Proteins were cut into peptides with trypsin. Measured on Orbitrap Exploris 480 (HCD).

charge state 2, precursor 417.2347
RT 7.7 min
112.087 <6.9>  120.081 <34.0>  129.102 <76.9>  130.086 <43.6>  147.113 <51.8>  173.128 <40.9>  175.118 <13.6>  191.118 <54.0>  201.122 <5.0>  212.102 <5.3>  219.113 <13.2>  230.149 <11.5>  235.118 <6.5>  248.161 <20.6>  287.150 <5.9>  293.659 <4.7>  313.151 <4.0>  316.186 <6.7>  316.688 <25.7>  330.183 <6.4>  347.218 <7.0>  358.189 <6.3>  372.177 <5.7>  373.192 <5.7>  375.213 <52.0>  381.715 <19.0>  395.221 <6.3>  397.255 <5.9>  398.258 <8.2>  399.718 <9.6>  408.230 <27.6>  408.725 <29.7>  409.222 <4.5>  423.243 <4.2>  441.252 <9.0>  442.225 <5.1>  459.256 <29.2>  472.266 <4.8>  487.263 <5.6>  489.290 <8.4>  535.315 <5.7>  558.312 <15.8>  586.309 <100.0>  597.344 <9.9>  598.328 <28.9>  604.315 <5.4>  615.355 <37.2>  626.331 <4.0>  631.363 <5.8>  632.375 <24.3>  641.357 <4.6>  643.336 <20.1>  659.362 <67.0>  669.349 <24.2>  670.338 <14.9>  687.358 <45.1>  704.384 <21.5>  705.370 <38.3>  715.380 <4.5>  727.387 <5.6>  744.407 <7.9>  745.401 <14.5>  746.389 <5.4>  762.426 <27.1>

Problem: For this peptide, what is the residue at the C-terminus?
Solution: Lysine, symbol K.

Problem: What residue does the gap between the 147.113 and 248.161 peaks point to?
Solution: The residue matching the gap of 101.048 is threonine (T), residue mass 101.048.

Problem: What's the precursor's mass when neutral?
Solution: It is 832.455 Da, since (m/z − 1.00728) × 2 gives that value.

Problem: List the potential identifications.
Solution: AFRPNTK (99%)

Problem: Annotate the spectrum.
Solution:
| m/z | ion |
|---|---|
| 112.09 | immonium R-NH3 |
| 120.08 | immonium F |
| 129.10 | y1-H2O |
| 130.09 | y1-NH3 |
| 147.11 | y1 |
| 191.12 | a2 |
| 212.10 | int PN |
| 219.11 | b2 |
| 230.15 | y2-H2O |
| 248.16 | y2 |
| 293.66 | b5 2+ |
| 313.15 | int PNT |
| 347.22 | a3 |
| 358.19 | b3-NH3 |
| 375.21 | b3 |
| 381.72 | y6 2+ |
| 408.23 | parent-H2O 2+ |
| 408.73 | parent-NH3 2+ |
| 442.23 | y4-NH3 |
| 459.26 | y4 |
| 472.27 | b4 |
| 558.31 | a5 |
| 586.31 | b5 |
| 597.34 | y5-H2O |
| 598.33 | y5-NH3 |
| 615.36 | y5 |
| 659.36 | a6 |
| 669.35 | b6-H2O |
| 687.36 | b6 |
| 744.41 | y6-H2O |
| 745.40 | y6-NH3 |
| 762.43 | y6 |

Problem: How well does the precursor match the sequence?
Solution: Error in ppm: -0.8 (calculated m/z 417.2350).

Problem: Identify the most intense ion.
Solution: The peak at m/z 586.309 is assigned to b5, which represents the first 5 residues (AFRPN), charge 1+.